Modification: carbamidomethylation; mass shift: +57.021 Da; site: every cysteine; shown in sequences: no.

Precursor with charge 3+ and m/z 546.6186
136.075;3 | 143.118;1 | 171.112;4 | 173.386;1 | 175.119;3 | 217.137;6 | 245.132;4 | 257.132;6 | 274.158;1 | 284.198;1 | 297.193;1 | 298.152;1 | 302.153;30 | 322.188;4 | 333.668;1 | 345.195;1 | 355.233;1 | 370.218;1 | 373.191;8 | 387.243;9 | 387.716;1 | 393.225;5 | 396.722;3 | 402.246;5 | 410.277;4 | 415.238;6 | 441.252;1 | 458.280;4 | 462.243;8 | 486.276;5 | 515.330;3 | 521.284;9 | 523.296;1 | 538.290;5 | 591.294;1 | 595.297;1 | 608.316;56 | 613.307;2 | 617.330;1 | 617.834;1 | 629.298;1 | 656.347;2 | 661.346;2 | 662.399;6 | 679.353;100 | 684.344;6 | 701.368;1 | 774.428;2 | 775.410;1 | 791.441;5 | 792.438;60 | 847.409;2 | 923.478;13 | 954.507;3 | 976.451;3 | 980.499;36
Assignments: 136.075 imm Y; 175.119 y1; 298.152 b6-H2O++; 333.668 b7-H2O++; 402.246 y3; 515.330 y4; 595.297 b6-H2O; 613.307 b6; 656.347 a7; 662.399 y5; 684.344 b7; 791.441 y6; 847.409 b8; 954.507 y7; 976.451 b9
Candidate: RPSGQSAYEFLLNR
Match confidence: 90%
Mods: none
Elemental formula: C72H112N22O22
Precursor error: +1.1 ppm
Explained intensity: 10%
Cleavages seen: 7 of 13
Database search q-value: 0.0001
Measured neutral mass: 1636.834 Da
Stretches of unproven order: R1-S6, L12-N13
Another precursor seems to contribute: LGMLASQAFR, charge 2, m/z 547.29; its peaks: 171.112 b2; 302.153 b3; 322.188 y2; 393.225 y3; 415.238 b4; 486.276 b5; 521.284 y4; 608.316 y5; 679.353 y6; 701.368 b7; 792.438 y7; 923.478 y8; 980.499 y9

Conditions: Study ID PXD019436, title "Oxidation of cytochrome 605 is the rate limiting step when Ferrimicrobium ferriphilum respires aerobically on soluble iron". Derived from Ferrimicrobium acidiphilum DSM 19497. Recorded for this sample: run type: fraction series; strain: DSM 19497; material: cells; fraction: basic reverse phase fraction 02. The proteins had been digested by trypsin. Instrument and fragmentation method: Orbitrap Fusion, HCD.